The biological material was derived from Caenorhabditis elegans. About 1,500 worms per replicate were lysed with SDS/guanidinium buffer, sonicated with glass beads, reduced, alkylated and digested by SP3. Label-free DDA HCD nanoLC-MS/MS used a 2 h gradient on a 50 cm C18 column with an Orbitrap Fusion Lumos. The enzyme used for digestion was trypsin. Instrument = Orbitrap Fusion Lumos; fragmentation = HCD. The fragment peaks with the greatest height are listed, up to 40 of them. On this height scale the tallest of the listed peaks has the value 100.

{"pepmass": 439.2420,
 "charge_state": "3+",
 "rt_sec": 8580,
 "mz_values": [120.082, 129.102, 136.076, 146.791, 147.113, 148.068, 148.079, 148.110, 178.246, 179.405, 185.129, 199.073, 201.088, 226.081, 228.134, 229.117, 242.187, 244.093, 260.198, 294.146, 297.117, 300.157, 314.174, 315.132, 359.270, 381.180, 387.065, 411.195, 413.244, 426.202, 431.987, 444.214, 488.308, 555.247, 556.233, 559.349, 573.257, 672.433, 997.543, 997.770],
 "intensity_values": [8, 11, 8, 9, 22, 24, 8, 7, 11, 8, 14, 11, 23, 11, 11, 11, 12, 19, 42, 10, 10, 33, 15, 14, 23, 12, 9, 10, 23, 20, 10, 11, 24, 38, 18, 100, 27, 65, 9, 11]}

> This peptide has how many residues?
Residues: 12.

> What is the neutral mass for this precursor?
By the relation M = (m/z − 1.00728) × 3, M is 1314.704 Da.

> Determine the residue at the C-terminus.
Lysine, symbol K.

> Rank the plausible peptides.
ESLNEAIAEVLK (near certain, 99%)

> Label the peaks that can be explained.
147.113 = y1; 260.198 = y2; 359.270 = y3; 488.308 = y4; 559.349 = y5; 672.433 = y6; 444.214 = b4; 573.257 = b5; 129.102 = y1-H2O; 242.187 = y2-H2O; 199.073 = b2-H2O; 426.202 = b4-H2O; 555.247 = b5-H2O; 556.233 = b5-NH3; 185.129 = AI internal; 201.088 = EA internal; 228.134 = LN internal; 229.117 = EV internal; 244.093 = NE internal; 300.157 = AEV internal; 314.174 = EAI internal; 315.132 = NEA internal; 413.244 = IAEV internal

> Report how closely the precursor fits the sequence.
Theoretical m/z = 439.2416, thus error = +0.8 ppm.

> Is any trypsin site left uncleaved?
Count: 0.